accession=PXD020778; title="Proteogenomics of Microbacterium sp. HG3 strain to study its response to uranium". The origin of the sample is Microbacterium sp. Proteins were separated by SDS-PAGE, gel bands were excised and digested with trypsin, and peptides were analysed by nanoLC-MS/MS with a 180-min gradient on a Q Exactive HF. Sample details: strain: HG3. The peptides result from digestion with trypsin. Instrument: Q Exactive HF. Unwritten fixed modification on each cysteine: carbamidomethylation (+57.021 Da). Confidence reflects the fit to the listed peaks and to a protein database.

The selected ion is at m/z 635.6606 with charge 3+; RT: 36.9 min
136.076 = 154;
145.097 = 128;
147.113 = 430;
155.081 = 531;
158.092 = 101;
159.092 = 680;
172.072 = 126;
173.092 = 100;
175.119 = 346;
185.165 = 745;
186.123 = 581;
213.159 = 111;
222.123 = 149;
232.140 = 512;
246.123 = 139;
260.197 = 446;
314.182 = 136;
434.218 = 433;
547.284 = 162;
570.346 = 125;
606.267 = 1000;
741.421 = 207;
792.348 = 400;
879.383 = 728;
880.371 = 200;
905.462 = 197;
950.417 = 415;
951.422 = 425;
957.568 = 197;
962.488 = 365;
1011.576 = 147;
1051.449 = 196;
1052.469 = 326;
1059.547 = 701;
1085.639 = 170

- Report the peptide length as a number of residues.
  17 residues.

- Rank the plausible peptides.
  - KKELAGNITASWGDQMR [0.99]

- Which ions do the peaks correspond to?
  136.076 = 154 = ?;
145.097 = 128 = ?;
147.113 = 430 = ?;
155.081 = 531 = ?;
158.092 = 101 = y1-NH3;
159.092 = 680 = W immonium;
172.072 = 126 = ?;
173.092 = 100 = ?;
175.119 = 346 = y1;
185.165 = 745 = ?;
186.123 = 581 = ?;
213.159 = 111 = ?;
222.123 = 149 = ?;
232.140 = 512 = ?;
246.123 = 139 = ?;
260.197 = 446 = ?;
314.182 = 136 = ?;
434.218 = 433 = y3;
547.284 = 162 = ?;
570.346 = 125 = ?;
606.267 = 1000 = y5;
741.421 = 207 = b7;
792.348 = 400 = y6;
879.383 = 728 = y7;
880.371 = 200 = ?;
905.462 = 197 = ?;
950.417 = 415 = y8;
951.422 = 425 = y8 M+1;
957.568 = 197 = ?;
962.488 = 365 = ?;
1011.576 = 147 = ?;
1051.449 = 196 = y9;
1052.469 = 326 = ?;
1059.547 = 701 = ?;
1085.639 = 170 = ?